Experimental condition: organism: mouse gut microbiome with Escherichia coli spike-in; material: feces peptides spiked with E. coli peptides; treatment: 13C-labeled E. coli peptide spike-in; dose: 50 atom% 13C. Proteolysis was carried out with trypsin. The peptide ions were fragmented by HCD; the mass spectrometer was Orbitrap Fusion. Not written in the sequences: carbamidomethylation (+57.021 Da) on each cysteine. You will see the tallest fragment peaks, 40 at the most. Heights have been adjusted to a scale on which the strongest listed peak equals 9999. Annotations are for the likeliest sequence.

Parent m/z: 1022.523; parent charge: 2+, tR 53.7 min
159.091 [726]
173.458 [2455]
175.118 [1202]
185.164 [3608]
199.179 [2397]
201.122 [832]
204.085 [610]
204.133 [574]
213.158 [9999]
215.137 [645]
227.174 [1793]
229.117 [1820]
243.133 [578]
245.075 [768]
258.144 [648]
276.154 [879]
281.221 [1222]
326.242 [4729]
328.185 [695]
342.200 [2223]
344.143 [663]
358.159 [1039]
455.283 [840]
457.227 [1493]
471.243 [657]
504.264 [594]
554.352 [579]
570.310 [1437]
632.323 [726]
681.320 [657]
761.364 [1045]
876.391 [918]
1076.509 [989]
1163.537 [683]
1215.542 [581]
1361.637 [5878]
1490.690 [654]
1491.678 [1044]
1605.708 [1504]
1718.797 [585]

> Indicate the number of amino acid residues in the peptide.
18 residues long.

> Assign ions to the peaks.
- 185.16: a2
- 199.18: internal LI-CO
- 201.12: internal SL
- 213.16: b2
- 227.17: internal LI
- 229.12: internal LD
- 245.08: internal DE
- 258.14: y2-H2O
- 276.15: y2
- 326.24: b3
- 342.20: internal ILD
- 358.16: internal LDE
- 455.28: internal LILD
- 471.24: internal ILDE
- 504.26: y4
- 554.35: b5
- 632.32: y5
- 681.32: y12^2+
- 761.36: y6
- 876.39: y7
- 1076.51: y9
- 1163.54: y10
- 1361.64: y12
- 1490.69: y13
- 1605.71: y14
- 1718.80: y15

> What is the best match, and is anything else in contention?
VLILDEPTSSLDEQEVQ[Deamidated]K (confidence 99%)

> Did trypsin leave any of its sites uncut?
No missed cleavages.

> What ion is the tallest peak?
The m/z 213.158 peak is b2, meaning the first 2 residues (VL), charge 1+.

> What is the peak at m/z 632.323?
Identity of m/z 632.323: y5 - the last 5 residues (QEVQK), charge 1+.

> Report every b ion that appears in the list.
b2, b3 and b5.